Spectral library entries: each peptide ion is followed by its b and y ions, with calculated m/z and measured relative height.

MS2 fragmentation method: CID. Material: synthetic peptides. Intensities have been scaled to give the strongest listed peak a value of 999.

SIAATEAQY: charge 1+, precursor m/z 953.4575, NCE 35
310.140 33 y2
343.198 11 b4
381.177 22 y3
444.245 89 b5
510.219 67 y4
573.288 278 b6
611.267 144 y5
644.325 322 b7
682.304 155 y6
753.341 289 y7
772.384 999 b8

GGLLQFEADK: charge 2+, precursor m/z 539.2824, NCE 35
228.134 320 b3
262.140 110 y2
333.177 200 y3
341.218 330 b4
369.177 40 y6 2+
425.719 180 y7 2+
462.219 210 y4
469.277 250 b5
482.261 190 y8 2+
510.772 60 y9 2+
609.288 739 y5
616.345 150 b6
737.346 999 y6
745.388 140 b7
816.425 160 b8
850.430 470 y7
931.452 130 b9

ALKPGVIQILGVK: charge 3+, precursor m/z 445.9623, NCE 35
147.113 50 y1
157.115 140 b3 2+
185.128 140 b2
234.152 10 b5 2+
246.181 30 y2
265.189 60 y5 2+
283.687 70 b6 2+
303.203 350 y3
313.223 80 b3
329.218 230 y6 2+
340.229 390 b7 2+
385.760 539 y7 2+
404.258 569 b8 2+
410.276 10 b4
416.287 380 y4
435.295 20 y8 2+
460.800 170 b9 2+
467.298 20 b5
512.332 280 y10 2+
517.342 270 b10 2+
529.371 629 y5
545.853 50 b11 2+
566.366 879 b6
576.379 999 y11 2+
595.387 120 b12 2+
632.921 110 y12 2+
657.429 969 y6
679.450 240 b7
770.513 60 y7
807.509 70 b8
920.593 20 b9

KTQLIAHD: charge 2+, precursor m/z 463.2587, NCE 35
134.045 30 y1
230.150 40 b2
271.104 170 y2
284.658 20 y5 2+
328.211 20 b6 2+
342.141 180 y3
358.208 30 b3
396.740 420 b7 2+
399.211 50 y7 2+
455.225 999 y4
471.293 20 b4
568.309 150 y5
584.377 160 b5
655.414 320 b6
696.367 110 y6
792.473 20 b7
797.415 460 y7

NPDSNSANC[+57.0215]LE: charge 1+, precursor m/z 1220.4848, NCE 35
421.175 20 y3
528.205 50 b5
535.218 50 y4
606.255 50 y5
615.237 60 b6
686.274 130 b7
693.287 80 y6
800.317 160 b8
807.330 90 y7
894.362 420 y8
960.348 220 b9
1009.389 150 y9
1073.432 859 b10
1106.442 999 y10

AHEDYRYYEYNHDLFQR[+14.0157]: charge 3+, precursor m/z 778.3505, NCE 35
317.193 10 y2
338.146 70 b3
346.690 10 y5 2+
415.219 90 y6 2+
453.173 140 b4
464.262 100 y3
468.204 30 b7 2+
472.241 60 y7 2+
549.736 40 b8 2+
553.773 130 y8 2+
577.346 330 y4
614.257 180 b9 2+
616.236 60 b5
618.294 50 y9 2+
692.373 400 y5
695.789 180 b10 2+
699.826 50 y10 2+
752.810 310 b11 2+
772.337 100 b6
821.339 170 b12 2+
829.432 280 y6
859.408 30 y12 2+
878.853 440 b13 2+
935.401 150 b7
940.939 869 y13 2+
943.474 150 y7
998.453 350 y14 2+
1008.929 70 b15 2+
1062.974 999 y15 2+
1072.958 130 b16 2+
1098.464 60 b8
1106.538 80 y8
1227.506 190 b9
1235.580 20 y9
1390.570 80 b10
1504.613 70 b11

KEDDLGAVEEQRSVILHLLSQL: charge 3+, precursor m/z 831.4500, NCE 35
260.160 26 y2
329.656 13 b6 2+
347.193 79 y3
355.713 13 y6 2+
365.174 13 b7 2+
373.172 53 b3
460.277 53 y4
488.199 118 b4
573.361 79 y5
601.283 66 b5
639.898 26 y11 2+
658.304 26 b6
685.831 66 b12 2+
703.928 171 y12 2+
710.420 302 y6
729.341 92 b7
768.449 66 y13 2+
778.881 197 b14 2+
823.504 53 y7
835.423 92 b15 2+
882.504 105 y15 2+
891.965 749 b16 2+
918.023 53 y16 2+
936.588 66 y8
946.534 395 y17 2+
957.452 53 b9
960.495 670 b17 2+
1003.076 473 y18 2+
1017.037 802 b18 2+
1035.656 13 y9
1060.589 237 y19 2+
1073.579 999 b19 2+
1086.495 131 b10
1117.095 460 b20 2+
1118.103 513 y20 2+
1122.688 26 y10
1181.124 26 b21 2+
1182.624 657 y21 2+

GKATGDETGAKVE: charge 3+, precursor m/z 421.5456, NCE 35
129.084 50 b3 2+
148.060 40 y1
186.124 70 b2
252.145 70 y5 2+
265.632 20 b6 2+
302.669 220 y6 2+
330.153 50 b7 2+
358.208 120 b4
375.224 80 y3
380.677 360 b8 2+
409.188 579 b9 2+
415.230 999 b5
444.707 60 b10 2+
446.261 100 y4
453.214 40 y9 2+
503.282 410 y5
503.738 150 y10 2+
508.754 40 b11 2+
530.257 240 b6
539.257 50 y11 2+
558.288 60 b12 2+
604.330 70 y6
659.299 100 b7
760.347 20 b8

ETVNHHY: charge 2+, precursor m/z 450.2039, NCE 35
182.081 140 y1
231.098 609 b2
319.140 160 y2
330.166 70 b3
335.159 280 y5 2+
359.667 160 b6 2+
444.209 230 b4
456.199 40 y3
570.242 370 y4
581.268 50 b5
669.310 999 y5
718.327 170 b6
770.358 40 y6

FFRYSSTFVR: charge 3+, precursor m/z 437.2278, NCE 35
175.119 70 y1
211.132 100 y3 2+
261.655 220 y4 2+
274.187 330 y2
295.144 80 b2
305.171 70 y5 2+
307.658 50 b4 2+
351.174 240 b5 2+
394.690 200 b6 2+
421.256 999 y3
430.219 10 y7 2+
445.214 60 b7 2+
451.245 50 b3
508.270 569 y8 2+
518.748 50 b8 2+
522.303 500 y4
568.282 20 b9 2+
581.804 480 y9 2+
609.336 260 y5
614.309 50 b4
696.367 20 y6
701.341 200 b5
788.373 140 b6
889.420 70 b7

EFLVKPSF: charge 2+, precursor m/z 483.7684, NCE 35
166.086 105 y1
239.637 26 y4 2+
253.118 26 y2
277.118 92 b2
345.713 171 y6 2+
350.171 276 y3
390.202 53 b3
401.229 79 b7 2+
478.266 999 y4
577.334 276 y5
690.419 184 y6
801.451 79 b7

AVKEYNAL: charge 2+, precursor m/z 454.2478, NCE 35
132.102 100 y1
171.113 260 b2
203.139 150 y2
299.208 60 b3
317.182 150 y3
353.182 20 b6 2+
388.701 689 b7 2+
418.729 20 y7 2+
428.250 60 b4
480.245 40 y4
591.314 210 b5
609.288 140 y5
705.357 270 b6
737.383 999 y6
776.394 879 b7

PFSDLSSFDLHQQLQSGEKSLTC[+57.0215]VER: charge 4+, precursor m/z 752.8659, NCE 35
245.128 42 b2
332.160 31 b3
447.187 62 b4
496.763 42 y8 2+
560.271 42 b5
561.285 10 y9 2+
563.261 21 y4
589.795 21 y10 2+
623.791 42 b11 2+
633.311 21 y11 2+
633.983 125 y16 3+
647.304 31 b6
664.308 62 y5
671.678 697 y17 3+
687.820 42 b12 2+
697.341 42 y12 2+
710.020 42 y18 3+
715.680 21 b19 3+
734.336 42 b7
744.690 83 b20 3+
759.043 10 y19 3+
777.392 42 y6
782.385 31 b21 3+
808.391 10 b14 2+
817.064 114 y21 3+
817.912 427 y14 2+
854.759 250 y22 3+
864.424 135 y7
869.411 10 b23 3+
872.420 10 b15 2+
881.404 104 b8
893.101 104 y23 3+
915.936 146 b16 2+
922.112 999 y24 3+
944.447 21 b17 2+
945.448 21 b25 3+
950.471 114 y16 2+
971.135 520 y25 3+
992.519 42 y8
996.431 125 b9
1007.013 52 y17 2+
1008.969 21 b18 2+
1064.526 52 y18 2+
1073.016 21 b19 2+
1138.060 10 y19 2+
1181.576 31 y20 2+
1225.092 31 y21 2+
1265.615 10 y11

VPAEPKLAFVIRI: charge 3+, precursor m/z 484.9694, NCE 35
197.128 38 b2
324.216 38 y5 2+
397.208 115 b4
401.287 154 y3
403.742 77 b8 2+
500.355 154 y4
526.811 38 b10 2+
528.850 384 y9 2+
593.371 38 y10 2+
622.356 77 b6
628.890 999 y11 2+
647.424 154 y5
677.416 845 y12 2+
718.461 77 y6